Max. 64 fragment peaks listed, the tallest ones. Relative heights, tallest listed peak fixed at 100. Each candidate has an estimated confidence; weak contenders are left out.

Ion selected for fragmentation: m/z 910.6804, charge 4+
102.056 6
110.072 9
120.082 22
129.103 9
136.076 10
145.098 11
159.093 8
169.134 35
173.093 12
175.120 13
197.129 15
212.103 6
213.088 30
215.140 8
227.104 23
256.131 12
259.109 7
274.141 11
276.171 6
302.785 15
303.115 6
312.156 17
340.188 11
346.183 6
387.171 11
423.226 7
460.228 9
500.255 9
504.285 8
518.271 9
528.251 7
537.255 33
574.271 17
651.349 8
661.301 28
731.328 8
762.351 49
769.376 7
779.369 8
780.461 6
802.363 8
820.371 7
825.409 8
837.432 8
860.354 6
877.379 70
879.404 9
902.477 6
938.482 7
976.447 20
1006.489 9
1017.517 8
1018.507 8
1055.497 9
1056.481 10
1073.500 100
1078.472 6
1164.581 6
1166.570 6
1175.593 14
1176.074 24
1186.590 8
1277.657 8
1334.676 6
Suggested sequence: TATMLC[Carbamidomethyl]AASGNPDPEITWFKDFLPVDTSNNNGR (confidence 99%)
Mods: carbamidomethylation on C6
Elemental formula: C157H239N43O53S2
Matched intensity: 77%
Bonds covered: 15 of 32
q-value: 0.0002
Residues the ladder does not order: T1-A2, M4-L5, C6-A8, S9-N11, P12-F22, N31-G32
Peaks accounted for:
imm(E)	102.056
imm(F)	120.082
a2	145.098
imm(W)	159.093
internal PV-CO	169.134
b2	173.093
y1	175.120
internal PV	197.129
internal NP	212.103
internal PD	213.088
internal IT	215.140
internal PE	227.104
b3-H2O	256.131
b3	274.141
internal FK	276.171
internal C[Carbamidomethyl]AA	303.115
internal PVD	312.156
internal PEI	340.188
y3	346.183
b4-H2O	387.171
y4	460.228
b5-H2O	500.255
internal KDFL	504.285
b5	518.271
y10-H2O++	528.251
y10++	537.255
y5	574.271
y6	661.301
b7-H2O	731.328
y7	762.351
b8-H2O	802.363
b8	820.371
y8-NH3	860.354
y8	877.379
y9	976.447
y10-H2O	1055.497
y10-NH3	1056.481
y10	1073.500
b11	1078.472
y20-H2O++	1166.570
y11	1186.590

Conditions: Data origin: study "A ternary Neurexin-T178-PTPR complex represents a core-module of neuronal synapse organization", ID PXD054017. Species listed for the study: Mus musculus and Rattus norvegicus. Digestion was done with trypsin. The peptide ions were fragmented by HCD.